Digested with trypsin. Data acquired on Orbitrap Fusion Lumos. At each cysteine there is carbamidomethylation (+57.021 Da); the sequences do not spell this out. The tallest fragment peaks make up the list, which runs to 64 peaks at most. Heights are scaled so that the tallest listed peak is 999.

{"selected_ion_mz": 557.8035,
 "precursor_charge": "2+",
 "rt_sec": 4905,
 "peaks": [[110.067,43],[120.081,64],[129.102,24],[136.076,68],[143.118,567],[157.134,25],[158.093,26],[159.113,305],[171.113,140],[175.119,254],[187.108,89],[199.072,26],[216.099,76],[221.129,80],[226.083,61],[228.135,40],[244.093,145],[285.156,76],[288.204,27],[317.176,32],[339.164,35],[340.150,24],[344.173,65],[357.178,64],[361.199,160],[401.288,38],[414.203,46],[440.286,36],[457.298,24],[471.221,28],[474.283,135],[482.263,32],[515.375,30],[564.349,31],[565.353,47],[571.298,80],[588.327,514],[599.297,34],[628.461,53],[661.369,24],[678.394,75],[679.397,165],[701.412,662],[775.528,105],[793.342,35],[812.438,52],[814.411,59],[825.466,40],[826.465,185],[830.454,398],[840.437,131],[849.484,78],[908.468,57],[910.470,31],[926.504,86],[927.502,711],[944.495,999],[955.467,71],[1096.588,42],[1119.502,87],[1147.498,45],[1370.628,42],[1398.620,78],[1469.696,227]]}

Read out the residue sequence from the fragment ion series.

Precursor: m/z 557.8035; charge: 2+; neutral mass: 1113.592 Da.

y ladder (C-terminus first), start = water + proton (19.018):
y1 175.119: +156.101 = R
y2 361.199: +186.080 = W
y3 474.283: +113.084 = L/I
y4 588.327: +114.044 = N
y5 701.412: +113.085 = L/I
y6 830.454: +129.042 = E
y7 944.495: +114.041 = N
What is left from the last y ion to MH+: 170.10 = possibly A + V, or G + L/I (order not shown)

b ions read from the N-terminal end; the starting point is a proton (1.007):
b2 171.113: +170.106 = possibly A + V, or G + L/I (order not shown)
b3 285.156: +114.043 = N
b4 414.203: +129.047 = E

The steps fix (170.106 Da)NELNLWR, where a mass stands for residues that they leave open. Any L could be I.

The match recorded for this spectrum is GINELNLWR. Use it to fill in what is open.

Gap 170.106 -> GI (170.106)
Peptide mass: 1113.593 Da (calculated).

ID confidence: very high
Identified fragments:
175.119 y1
361.199 y2
474.283 y3
588.327 y4
701.412 y5
830.454 y6
944.495 y7
171.113 b2
285.156 b3
414.203 b4
158.093 y1-NH3
344.173 y2-NH3
571.298 y4-NH3
812.438 y6-H2O
143.118 a2
216.099 internal-NE-CO
226.083 internal-NE-H2O
228.135 internal-IN
244.093 internal-NE
357.178 internal-INE
471.221 internal-NELN